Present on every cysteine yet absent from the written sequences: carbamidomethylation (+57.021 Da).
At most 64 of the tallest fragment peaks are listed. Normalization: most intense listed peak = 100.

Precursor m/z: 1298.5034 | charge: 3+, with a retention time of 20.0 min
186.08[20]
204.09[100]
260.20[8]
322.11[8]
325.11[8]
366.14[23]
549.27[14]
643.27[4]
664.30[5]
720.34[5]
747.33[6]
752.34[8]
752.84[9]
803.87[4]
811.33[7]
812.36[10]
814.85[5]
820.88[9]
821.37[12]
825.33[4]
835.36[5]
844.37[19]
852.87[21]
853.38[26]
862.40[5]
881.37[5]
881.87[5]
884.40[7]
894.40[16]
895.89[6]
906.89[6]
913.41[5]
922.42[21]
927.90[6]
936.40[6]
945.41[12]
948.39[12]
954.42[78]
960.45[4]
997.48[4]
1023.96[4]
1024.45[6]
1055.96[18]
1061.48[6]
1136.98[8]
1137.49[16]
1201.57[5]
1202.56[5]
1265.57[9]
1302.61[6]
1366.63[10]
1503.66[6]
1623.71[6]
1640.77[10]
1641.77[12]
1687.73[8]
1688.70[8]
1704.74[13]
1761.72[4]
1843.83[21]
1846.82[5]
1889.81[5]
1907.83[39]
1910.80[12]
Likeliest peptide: SN[Glycan:HexNAc2Hex11]HTGFLHM[Oxidation]DCEIK (0.90)
Modified residues: an N-glycan of composition HexNAc2Hex11 on N2 and oxidation on M9
Molecular formula: C153H245N23O89S2
Calculated mass: 3892.4794 Da
Precursor error: +2.3 ppm
Matched intensity: 64%
Backbone bonds with an ion: 9 of 13
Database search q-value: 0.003
Protein's organism: Homo sapiens
Order not fixed by the main ion series: S1-N2, G5-F6, C11-E12, I13-K14
Ions assigned: HexNAc-H2O at 186.08 | HexNAc at 204.09 | y2+ at 260.20 | b3-NH3+ at 322.11 | HexHexNAc at 366.14 | y4+ at 549.27 | y5+ at 664.30 | y12-CH4SO++ at 720.34 | y12++ at 752.34 | y12++ M+1 at 752.84 | y6+ at 811.33 | Y0++ at 852.87 | Y0++ M+1 at 853.38 | y7-CH4SO+ at 884.40 | y7+ at 948.39 | Y1++ at 954.42 | y8-CH4SO+ at 997.48 | b9-NH3+ at 1024.45 | Y2++ at 1055.96 | y8+ at 1061.48 | Y3++ at 1136.98 | Y3++ M+1 at 1137.49 | y10-CH4SO+ at 1201.57 | y10-CH4SO+ M+1 at 1202.56 | y10+ at 1265.57 | y11+ at 1366.63 | y12+ at 1503.66 | Y0+ at 1704.74 | Y1+ at 1907.83

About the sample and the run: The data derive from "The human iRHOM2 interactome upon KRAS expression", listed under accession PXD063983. Species of origin: Homo sapiens. Recorded for this sample: material: cells (anti-HA immunoprecipitate); genotype: HA-iRhom2 wild type; treatment: GFP control; medium: DMEM high glucose with 10% FBS; extract: anti-HA pull-down, on-bead tryptic digest. Cleaved with trypsin. Spectra were acquired by HCD fragmentation; the instrument was Q Exactive.